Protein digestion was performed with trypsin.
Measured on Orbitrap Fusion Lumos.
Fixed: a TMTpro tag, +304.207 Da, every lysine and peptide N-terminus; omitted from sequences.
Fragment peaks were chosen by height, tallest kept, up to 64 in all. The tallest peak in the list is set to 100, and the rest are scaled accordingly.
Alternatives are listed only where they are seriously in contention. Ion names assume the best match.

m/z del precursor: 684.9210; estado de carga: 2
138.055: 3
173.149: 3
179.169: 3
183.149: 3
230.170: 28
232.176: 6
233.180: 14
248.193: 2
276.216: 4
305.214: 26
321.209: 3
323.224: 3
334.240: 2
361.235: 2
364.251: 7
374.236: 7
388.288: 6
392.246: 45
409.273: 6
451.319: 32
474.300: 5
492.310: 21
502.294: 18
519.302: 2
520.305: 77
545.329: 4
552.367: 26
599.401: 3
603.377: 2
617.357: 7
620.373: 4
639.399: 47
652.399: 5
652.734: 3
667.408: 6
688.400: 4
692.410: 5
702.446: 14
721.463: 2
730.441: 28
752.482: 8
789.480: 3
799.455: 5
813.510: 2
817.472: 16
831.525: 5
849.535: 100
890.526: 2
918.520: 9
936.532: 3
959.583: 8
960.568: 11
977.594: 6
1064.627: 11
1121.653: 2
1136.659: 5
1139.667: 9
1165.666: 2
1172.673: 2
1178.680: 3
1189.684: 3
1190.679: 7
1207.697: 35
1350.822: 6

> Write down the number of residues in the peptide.
7 residues long.

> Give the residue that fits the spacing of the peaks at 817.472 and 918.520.
The spacing comes out at 101.048. That corresponds to threonine (T), residue mass 101.048.

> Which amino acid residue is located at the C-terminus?
That is lysine (K).

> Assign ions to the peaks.
305.21	intact tag
364.25	a1
392.25	b1
451.32	y1
492.31	a2
502.29	b2-H2O
520.31	b2
552.37	y2
617.36	b3
639.40	y3
702.45	a4
730.44	b4
752.48	y4
789.48	a5
799.46	b5-H2O
817.47	b5
831.53	y5-H2O
849.54	y5
890.53	a6
918.52	b6
959.58	y6-H2O
960.57	y6-NH3
977.59	y6

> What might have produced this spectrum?
- SQPLSTK, very strong, 99%